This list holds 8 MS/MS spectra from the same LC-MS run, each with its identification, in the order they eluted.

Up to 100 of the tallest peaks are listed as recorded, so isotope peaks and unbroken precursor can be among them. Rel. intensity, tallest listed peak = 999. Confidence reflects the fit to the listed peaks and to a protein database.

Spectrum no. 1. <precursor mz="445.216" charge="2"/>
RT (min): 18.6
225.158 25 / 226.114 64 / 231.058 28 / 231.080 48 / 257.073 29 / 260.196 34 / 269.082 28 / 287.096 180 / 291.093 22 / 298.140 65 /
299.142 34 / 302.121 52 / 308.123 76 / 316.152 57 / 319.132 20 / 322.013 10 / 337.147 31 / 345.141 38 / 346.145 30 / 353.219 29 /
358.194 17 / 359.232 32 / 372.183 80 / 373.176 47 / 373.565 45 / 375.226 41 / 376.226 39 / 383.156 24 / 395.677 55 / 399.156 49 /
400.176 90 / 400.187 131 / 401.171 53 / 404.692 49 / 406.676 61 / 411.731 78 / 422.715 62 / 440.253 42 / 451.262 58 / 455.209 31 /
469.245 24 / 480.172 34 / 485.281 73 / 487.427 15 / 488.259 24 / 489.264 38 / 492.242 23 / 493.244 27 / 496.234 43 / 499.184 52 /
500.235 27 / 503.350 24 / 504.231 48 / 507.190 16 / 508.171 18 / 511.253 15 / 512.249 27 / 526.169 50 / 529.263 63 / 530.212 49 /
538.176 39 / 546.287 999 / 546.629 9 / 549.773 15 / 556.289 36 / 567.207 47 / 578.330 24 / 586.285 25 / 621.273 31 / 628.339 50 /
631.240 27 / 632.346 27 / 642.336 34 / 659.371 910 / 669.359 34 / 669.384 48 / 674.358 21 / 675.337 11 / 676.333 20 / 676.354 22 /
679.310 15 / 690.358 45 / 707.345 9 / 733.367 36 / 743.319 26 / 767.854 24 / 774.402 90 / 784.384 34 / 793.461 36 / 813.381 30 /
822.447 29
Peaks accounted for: b2 (231.06), y2 (260.20), GND internal (287.10), a3 (316.15), y3-NH3 (358.19), y3 (375.23), b4-H2O (383.16), b4 (401.17), y4 (489.26), y5-NH3 (529.26), y5 (546.29), y6-NH3 (642.34), y6 (659.37), b7 (743.32), y7 (774.40)
Hits: {"DDLGNDIK": 0.99}
Theoretical neutral mass: 888.4189 Da

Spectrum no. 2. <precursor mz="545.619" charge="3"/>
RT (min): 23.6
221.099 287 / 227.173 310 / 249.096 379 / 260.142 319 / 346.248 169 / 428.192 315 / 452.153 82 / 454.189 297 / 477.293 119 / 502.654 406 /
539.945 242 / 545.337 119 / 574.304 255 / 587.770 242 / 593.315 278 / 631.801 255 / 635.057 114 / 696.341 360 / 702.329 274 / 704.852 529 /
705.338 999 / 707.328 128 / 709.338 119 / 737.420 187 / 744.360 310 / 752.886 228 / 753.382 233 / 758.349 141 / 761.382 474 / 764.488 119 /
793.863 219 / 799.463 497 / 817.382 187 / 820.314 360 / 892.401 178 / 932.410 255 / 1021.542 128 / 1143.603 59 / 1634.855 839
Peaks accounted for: b2 (227.17), y3 (346.25), y4 (477.29), precursor-NH3^3+ (539.95), y5-H2O (574.30), y12-NH3^2+ (696.34), y12^2+ (704.85), y6 (707.33), y13^2+ (761.38), b7 (799.46)
Hits: {"IILRTDSEDDMKAK": 0.90}
Theoretical neutral mass: 1633.8345 Da

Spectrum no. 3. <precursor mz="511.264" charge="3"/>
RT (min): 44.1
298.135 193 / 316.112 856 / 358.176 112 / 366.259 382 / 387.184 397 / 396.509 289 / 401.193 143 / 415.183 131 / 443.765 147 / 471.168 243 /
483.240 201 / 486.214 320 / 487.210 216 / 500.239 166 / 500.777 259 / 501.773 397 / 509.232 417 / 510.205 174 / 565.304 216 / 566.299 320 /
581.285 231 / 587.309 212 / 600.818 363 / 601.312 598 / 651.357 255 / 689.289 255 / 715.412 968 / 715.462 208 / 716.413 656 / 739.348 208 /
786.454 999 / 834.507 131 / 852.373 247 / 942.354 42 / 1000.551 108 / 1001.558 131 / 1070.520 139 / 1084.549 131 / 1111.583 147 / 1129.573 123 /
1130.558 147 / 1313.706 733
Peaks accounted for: AEDV internal (415.18), y9^2+ (500.78), y10^2+ (565.30), y11^2+ (600.82), y6 (715.41), y6 isotope (716.41), y7 (786.45), y9 (1000.55), y9 isotope (1001.56), y10-H2O (1111.58), y10 (1129.57), y12 (1313.71)
Hits: {"SMLAEDVAPSRLDK": 0.90}
Theoretical neutral mass: 1530.7712 Da

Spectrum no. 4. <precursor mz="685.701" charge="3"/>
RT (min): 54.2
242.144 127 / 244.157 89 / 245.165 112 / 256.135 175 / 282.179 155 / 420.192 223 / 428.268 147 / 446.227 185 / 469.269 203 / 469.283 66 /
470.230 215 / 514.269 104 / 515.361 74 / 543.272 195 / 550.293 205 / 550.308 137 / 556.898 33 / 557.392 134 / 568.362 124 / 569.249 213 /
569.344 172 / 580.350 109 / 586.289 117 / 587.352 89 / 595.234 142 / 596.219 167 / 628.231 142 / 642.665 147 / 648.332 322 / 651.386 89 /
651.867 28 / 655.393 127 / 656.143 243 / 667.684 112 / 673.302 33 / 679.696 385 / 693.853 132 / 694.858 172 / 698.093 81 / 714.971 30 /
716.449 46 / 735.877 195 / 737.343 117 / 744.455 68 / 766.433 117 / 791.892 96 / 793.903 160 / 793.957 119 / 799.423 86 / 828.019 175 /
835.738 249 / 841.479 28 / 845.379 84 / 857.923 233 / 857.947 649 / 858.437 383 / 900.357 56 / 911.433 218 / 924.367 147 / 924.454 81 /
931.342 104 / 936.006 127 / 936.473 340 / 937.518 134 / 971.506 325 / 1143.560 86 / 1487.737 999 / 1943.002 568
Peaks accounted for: y8-H2O^2+ (469.27), b5 (469.28), y10^2+ (550.29), y4 (557.39), b7-H2O (651.39), y5-NH3 (655.39), precursor-H2O^3+ (679.70), y13^2+ (693.85), y14-NH3^2+ (735.88), y15^2+ (793.90), y16^2+ (857.95), y8-H2O (937.52), y19^2+ (971.51), y14 (1487.74)
Hits: {"IAGVQVTSAEGSPDADIRIR": 0.90}
Theoretical neutral mass: 2054.0756 Da

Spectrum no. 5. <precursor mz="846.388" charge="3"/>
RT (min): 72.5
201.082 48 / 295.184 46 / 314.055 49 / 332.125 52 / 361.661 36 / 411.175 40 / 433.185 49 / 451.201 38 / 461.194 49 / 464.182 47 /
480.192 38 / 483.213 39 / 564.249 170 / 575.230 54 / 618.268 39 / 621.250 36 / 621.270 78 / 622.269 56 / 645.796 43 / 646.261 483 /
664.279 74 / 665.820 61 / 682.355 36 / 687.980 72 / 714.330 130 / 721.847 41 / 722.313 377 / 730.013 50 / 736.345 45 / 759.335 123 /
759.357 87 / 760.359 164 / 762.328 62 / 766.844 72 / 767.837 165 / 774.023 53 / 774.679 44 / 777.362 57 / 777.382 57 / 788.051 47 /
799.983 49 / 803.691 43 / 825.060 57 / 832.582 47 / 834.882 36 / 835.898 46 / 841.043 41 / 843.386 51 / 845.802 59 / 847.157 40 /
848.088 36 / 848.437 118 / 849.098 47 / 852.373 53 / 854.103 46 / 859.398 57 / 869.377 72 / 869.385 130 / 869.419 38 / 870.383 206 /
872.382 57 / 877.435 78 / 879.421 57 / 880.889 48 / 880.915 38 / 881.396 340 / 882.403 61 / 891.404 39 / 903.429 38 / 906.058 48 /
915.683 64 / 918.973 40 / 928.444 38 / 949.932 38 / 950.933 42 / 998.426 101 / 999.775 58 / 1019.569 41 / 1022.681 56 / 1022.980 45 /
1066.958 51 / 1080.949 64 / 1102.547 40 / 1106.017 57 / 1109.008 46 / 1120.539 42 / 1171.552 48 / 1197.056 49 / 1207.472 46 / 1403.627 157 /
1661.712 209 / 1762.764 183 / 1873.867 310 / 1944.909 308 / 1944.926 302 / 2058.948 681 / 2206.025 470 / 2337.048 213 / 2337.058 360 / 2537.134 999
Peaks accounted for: b3 (332.13), y6^2+ (361.66), y4 (564.25), b5-H2O (575.23), y5 (621.27), y5 isotope (622.27), b6-H2O (646.26), b6 (664.28), y6 (722.31), b7-H2O (759.36), y12^2+ (766.84), b7 (777.36), b14^2+ (834.88), b8-NH3 (859.40), y7 (869.39), y14-NH3^2+ (872.38), y14^2+ (880.89), y15-H2O^2+ (928.44), b16-H2O^2+ (949.93), y8 (998.43), y11 (1403.63), y13 (1661.71), y15 (1873.87), y16 (1944.91), y17 (2058.95), y18 (2206.03), y19 (2337.05), precursor (2537.13)
Hits: {"EAMFNAIVEENKYEFTGEMER": 0.99}
Theoretical neutral mass: 2536.1250 Da

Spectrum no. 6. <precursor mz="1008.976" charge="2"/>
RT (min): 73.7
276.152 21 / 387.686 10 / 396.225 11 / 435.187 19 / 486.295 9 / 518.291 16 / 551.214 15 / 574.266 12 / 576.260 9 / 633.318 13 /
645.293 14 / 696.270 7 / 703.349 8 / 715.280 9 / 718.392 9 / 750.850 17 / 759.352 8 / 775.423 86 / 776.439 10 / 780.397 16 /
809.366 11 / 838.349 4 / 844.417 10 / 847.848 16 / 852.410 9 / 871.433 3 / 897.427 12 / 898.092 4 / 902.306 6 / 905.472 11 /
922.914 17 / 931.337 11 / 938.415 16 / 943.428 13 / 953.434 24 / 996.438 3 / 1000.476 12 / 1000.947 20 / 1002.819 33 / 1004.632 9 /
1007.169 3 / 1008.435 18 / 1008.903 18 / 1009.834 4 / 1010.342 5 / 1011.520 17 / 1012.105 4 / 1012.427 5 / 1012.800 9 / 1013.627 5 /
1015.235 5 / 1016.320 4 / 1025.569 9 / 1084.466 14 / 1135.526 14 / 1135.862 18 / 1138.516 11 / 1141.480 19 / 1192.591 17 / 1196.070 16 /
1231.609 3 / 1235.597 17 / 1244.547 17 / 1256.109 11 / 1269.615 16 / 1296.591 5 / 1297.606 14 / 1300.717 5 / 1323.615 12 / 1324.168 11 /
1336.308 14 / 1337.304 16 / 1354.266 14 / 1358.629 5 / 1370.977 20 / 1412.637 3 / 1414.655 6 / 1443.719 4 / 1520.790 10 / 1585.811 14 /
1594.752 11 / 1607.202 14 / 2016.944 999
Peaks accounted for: y2 (276.15), y4 (518.29), b5 (576.26), b6-H2O (645.29), y6 (718.39), y7 (775.42), y16-H2O^2+ (943.43), precursor-NH3^2+ (1000.48), b9 (1141.48), b12 (1412.64), b14-H2O (1594.75), precursor (2016.94)
Hits: {"LPSDYSYEWTGLSLEEK": 0.90}
Theoretical neutral mass: 2015.9364 Da

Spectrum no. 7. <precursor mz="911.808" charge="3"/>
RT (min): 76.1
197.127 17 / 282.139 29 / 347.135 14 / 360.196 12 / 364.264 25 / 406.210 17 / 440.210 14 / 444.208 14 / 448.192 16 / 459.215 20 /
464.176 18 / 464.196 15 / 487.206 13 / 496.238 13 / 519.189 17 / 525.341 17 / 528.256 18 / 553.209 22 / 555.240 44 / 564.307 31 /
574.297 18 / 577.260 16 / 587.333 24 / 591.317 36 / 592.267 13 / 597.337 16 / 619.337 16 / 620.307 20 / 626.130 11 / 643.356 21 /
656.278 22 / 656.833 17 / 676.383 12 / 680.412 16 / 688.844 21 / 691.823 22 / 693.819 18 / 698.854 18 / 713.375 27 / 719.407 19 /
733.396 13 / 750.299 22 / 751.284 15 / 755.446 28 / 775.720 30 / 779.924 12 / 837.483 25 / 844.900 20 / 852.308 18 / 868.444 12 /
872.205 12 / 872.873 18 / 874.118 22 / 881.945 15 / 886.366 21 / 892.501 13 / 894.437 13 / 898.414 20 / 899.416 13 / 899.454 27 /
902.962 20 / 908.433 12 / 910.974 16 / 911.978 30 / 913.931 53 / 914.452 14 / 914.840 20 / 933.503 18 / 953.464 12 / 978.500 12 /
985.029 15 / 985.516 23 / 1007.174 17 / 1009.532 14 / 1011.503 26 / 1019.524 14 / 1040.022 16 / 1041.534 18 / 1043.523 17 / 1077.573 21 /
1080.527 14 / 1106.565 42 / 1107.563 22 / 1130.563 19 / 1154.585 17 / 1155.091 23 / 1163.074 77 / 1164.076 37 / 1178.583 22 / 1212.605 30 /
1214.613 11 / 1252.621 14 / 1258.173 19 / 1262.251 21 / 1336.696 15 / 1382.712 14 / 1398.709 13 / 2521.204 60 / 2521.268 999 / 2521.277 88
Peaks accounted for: VP internal (197.13), GFVC(cam) internal (464.20), PVNED internal (555.24), y5-NH3 (574.30), y5 (591.32), y6 (719.41), b8 (868.44), y23^3+ (874.12), y16^2+ (933.50), y8 (978.50), y18^2+ (1041.53), y20-NH3^2+ (1154.59), y20-NH3^2+ isotope (1155.09), y20^2+ (1163.07), y21^2+ (1212.61), y22-NH3^2+ (1252.62), y22 (2521.27)
Hits: {"LVPVNEDTEIISIQGFVC(cam)KPEFAK": 0.90}
Theoretical neutral mass: 2732.4095 Da

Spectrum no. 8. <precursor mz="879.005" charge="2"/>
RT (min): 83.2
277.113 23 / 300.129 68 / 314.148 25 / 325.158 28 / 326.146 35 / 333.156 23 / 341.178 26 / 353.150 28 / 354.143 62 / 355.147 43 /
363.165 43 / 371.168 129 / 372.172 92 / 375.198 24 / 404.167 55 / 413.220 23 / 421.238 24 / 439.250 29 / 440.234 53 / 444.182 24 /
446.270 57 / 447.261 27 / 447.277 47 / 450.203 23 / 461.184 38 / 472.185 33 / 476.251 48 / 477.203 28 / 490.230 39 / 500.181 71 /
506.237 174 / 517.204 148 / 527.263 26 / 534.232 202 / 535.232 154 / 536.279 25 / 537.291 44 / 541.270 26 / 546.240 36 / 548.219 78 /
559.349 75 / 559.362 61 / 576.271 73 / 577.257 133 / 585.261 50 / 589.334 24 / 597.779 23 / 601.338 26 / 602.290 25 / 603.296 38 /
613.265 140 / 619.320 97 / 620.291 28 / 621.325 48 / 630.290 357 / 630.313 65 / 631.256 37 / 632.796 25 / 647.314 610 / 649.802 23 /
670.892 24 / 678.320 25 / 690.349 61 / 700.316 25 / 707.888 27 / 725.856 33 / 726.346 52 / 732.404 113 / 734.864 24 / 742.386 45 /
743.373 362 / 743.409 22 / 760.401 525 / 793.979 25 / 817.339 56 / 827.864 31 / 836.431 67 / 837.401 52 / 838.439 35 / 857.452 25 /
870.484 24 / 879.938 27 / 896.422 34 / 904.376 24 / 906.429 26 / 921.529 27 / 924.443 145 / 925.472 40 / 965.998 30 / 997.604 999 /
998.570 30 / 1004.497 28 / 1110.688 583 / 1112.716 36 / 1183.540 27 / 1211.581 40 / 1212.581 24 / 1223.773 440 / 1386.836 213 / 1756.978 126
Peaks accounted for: b3 (300.13), NQA internal (314.15), b4-NH3 (354.14), QAY internal (363.17), b4 (371.17), y4 (446.27), QAYI internal (476.25), a5 (506.24), b5-NH3 (517.20), b5 (534.23), y5 (559.36), a6 (619.32), b6-NH3 (630.29), b6 (647.31), a7 (732.40), b7-H2O (742.39), b7-NH3 (743.37), b7 (760.40), b8 (857.45), precursor-NH3^2+ (870.48), y9 (997.60), y10 (1110.69), y11 (1223.77), y12 (1386.84)
Hits: {"GNQAYIIPLDILGITR": 0.98}
Theoretical neutral mass: 1755.9883 Da

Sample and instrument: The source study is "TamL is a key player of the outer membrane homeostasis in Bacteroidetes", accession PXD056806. The sample derives from Flavobacterium johnsoniae. Sample details: medium: CYE medium. Enzyme: trypsin. The mass spectrometer was timsTOF Pro.